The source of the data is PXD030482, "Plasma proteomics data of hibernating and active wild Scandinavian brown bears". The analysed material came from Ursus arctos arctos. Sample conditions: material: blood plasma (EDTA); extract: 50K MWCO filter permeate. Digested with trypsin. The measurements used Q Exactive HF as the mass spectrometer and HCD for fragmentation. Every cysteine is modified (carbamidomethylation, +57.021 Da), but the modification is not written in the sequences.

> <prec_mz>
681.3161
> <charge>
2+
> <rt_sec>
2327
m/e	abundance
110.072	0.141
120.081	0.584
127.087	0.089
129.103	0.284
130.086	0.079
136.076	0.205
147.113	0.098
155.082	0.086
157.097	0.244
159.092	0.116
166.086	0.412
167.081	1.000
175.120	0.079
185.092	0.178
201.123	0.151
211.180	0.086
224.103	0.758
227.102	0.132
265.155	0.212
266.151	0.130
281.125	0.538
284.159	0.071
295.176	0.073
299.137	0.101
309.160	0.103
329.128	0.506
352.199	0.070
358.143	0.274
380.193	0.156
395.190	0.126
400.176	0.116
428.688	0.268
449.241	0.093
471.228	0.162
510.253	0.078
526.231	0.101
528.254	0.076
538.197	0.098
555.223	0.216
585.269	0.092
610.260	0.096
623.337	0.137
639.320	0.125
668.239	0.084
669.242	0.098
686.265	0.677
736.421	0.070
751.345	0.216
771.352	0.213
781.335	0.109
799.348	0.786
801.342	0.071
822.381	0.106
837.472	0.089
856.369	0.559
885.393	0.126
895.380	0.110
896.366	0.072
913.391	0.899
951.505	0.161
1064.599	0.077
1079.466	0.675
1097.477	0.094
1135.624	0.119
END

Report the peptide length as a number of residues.
Length: 13 residues.

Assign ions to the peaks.
Imm-F (120.081); int. GP-CO (127.087); int. GP (155.082); int. PS-CO (157.097); y1 (166.086); int. PS-H2O (167.081); int. PS (185.092); int. PE (227.102); y2 (265.155); int. PAP (266.151); int. PSV (284.159); int. GGPS (299.137); b3 (329.128); int. PEM (358.143); int. PAPE (395.190); y4 (449.241); int. PEML (471.228); int. PAPEM (526.231); b5 (555.223); int. PEMLGG (585.269); int. PAPEML (639.320); b6 (686.265); a7 (771.352); b7-H2O (781.335); b7 (799.348); b8 (856.369); a9 (885.393); b9-H2O (895.380); b9 (913.391); b11-H2O (1079.466); b11 (1097.477)

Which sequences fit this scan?
CPAPEMLGGPSVF 99%

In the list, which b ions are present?
b3, b5, b6, b7, b8, b9 and b11.

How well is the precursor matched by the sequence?
Referenced to the computed m/z of 681.3150, the error is +1.5 ppm.

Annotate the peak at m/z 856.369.
Ion: b8. m/z: 856.369. Corresponds to the first 8 residues (CPAPEMLG), charge 1+.